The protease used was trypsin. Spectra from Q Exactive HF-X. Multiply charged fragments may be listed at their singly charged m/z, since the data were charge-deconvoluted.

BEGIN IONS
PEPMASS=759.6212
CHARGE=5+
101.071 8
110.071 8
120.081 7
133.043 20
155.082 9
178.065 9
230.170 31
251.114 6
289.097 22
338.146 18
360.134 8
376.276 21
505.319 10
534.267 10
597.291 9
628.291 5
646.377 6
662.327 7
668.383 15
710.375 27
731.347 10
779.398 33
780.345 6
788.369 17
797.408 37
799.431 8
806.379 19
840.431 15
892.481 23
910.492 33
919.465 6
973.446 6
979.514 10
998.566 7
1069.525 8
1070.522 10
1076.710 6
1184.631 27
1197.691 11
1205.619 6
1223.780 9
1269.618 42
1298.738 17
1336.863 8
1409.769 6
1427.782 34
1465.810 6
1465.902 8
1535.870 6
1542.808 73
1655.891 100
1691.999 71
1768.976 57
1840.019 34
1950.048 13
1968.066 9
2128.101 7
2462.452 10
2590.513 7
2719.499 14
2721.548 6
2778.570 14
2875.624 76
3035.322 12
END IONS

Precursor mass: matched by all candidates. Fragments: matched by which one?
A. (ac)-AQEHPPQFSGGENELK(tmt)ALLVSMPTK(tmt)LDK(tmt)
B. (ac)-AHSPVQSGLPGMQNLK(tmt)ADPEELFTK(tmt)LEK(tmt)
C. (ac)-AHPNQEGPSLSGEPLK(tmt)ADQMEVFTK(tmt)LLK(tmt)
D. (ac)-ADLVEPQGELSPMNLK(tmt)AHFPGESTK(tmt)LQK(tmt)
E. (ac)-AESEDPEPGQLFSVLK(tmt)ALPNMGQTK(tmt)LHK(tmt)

Option B, (ac)-AHSPVQSGLPGMQNLK(tmt)ADPEELFTK(tmt)LEK(tmt). Per candidate, the matched b and y ions number 1 for A, 18 for B, 3 for C, 1 for D and 1 for E.

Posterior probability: 99%
Ions assigned:
  2875.62 y(19)
  1692.00 y(10)
  230.17 tag ion
  376.28 y(1)
  806.38 b(8)
  338.15 b(3)
  788.37 b(8)-18
  2778.57 y(18)
  2462.45 y(15)
  505.32 y(2)
  534.27 b(5)
  731.35 b(7)-18
  1223.78 y(6)
  101.07 imm Q
  1465.90 y(8)
  1336.86 y(7)
  110.07 imm H
  2590.51 y(16)
  662.33 b(6)
  120.08 imm F
  251.11 b(2)
  1076.71 y(5)
  2721.55 y(17)
  919.47 b(9)